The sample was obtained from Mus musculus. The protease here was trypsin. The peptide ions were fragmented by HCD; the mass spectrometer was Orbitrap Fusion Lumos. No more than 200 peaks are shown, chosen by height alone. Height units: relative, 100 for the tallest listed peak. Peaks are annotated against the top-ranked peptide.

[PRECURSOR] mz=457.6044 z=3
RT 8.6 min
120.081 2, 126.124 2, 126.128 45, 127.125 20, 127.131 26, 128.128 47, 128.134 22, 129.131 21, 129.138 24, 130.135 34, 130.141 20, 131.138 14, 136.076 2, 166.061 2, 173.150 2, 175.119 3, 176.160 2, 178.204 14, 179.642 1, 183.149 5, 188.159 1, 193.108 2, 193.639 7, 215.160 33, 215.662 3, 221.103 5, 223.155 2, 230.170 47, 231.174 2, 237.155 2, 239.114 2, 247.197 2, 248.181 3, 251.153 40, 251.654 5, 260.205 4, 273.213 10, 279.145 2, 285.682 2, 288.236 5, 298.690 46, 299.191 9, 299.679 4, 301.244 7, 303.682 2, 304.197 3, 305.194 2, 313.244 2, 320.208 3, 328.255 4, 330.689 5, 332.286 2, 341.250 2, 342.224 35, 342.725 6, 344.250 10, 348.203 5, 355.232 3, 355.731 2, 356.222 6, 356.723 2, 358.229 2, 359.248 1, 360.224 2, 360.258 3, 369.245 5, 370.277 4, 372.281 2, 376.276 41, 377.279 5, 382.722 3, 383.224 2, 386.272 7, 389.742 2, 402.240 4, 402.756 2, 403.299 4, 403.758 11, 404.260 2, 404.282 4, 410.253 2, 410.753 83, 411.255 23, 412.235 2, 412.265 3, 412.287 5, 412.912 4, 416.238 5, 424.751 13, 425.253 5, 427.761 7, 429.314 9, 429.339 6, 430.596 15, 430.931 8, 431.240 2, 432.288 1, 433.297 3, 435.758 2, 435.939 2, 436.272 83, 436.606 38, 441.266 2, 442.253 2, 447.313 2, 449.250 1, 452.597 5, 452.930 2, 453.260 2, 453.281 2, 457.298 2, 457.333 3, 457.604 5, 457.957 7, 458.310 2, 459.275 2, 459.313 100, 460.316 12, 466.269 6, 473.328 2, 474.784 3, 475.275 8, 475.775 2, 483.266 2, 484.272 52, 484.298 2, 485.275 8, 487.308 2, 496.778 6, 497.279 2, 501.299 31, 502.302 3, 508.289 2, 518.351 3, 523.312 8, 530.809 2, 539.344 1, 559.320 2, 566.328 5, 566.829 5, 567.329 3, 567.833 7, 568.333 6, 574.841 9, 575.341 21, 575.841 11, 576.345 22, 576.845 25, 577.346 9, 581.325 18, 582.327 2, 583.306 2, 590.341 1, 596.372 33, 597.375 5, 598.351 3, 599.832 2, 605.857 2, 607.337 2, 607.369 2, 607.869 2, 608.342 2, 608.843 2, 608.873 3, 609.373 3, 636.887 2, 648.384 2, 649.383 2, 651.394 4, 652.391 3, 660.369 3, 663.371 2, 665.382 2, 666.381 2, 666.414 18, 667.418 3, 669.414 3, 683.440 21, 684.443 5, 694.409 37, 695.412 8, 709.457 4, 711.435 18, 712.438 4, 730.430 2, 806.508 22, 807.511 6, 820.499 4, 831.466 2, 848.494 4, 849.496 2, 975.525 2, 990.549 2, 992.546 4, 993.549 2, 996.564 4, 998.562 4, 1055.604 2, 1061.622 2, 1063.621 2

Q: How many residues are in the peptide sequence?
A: 7 amino acid residues.

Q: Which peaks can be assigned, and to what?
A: 126.124 (tag reporter), 126.128 (tag reporter), 127.125 (tag reporter), 127.131 (tag reporter), 128.128 (tag reporter), 128.134 (tag reporter), 129.131 (tag reporter), 129.138 (tag reporter), 130.135 (tag reporter), 130.141 (tag reporter), 131.138 (tag reporter), 193.639 (b1++), 230.170 (intact tag), 231.174 (intact tag iso1), 251.153 (b2++), 251.654 (b2++ iso1), 298.690 (y3-CH4SO++), 299.191 (y3-CH4SO++ iso1), 299.679 (b3++), 330.689 (y3++), 348.203 (internal-PLH), 356.222 (b4++), 356.723 (b4++ iso1), 359.248 (y1-NH3), 376.276 (y1), 377.279 (y1 iso1), 386.272 (b1), 403.758 (y5-CH4SO++), 404.260 (y5-CH4SO++ iso1), 416.238 (b5-NH3++), 424.751 (b5++), 425.253 (b5++ iso1), 435.758 (y5++), 436.272 (prec-CH4SO+++), 436.606 (prec-CH4SO+++ iso1), 457.604 (prec+++), 459.313 (y2-CH4SO), 460.316 (y2-CH4SO iso1), 484.272 (b2-NH3), 485.275 (b2-NH3 iso1), 501.299 (b2), 502.302 (b2 iso1), 523.312 (y2), 581.325 (b3-NH3), 582.327 (b3-NH3 iso1), 596.372 (y3-CH4SO), 597.375 (y3-CH4SO iso1), 598.351 (b3), 660.369 (y3), 683.440 (a4), 684.443 (a4 iso1), 694.409 (b4-NH3), 695.412 (b4-NH3 iso1), 709.457 (y4-CH4SO), 711.435 (b4), 712.438 (b4 iso1), 806.508 (y5-CH4SO), 807.511 (y5-CH4SO iso1), 820.499 (a5), 831.466 (b5-NH3), 848.494 (b5), 849.496 (b5 iso1)

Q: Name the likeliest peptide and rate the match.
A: (tmt)-RDPLHM(ox)K(tmt) (0.99)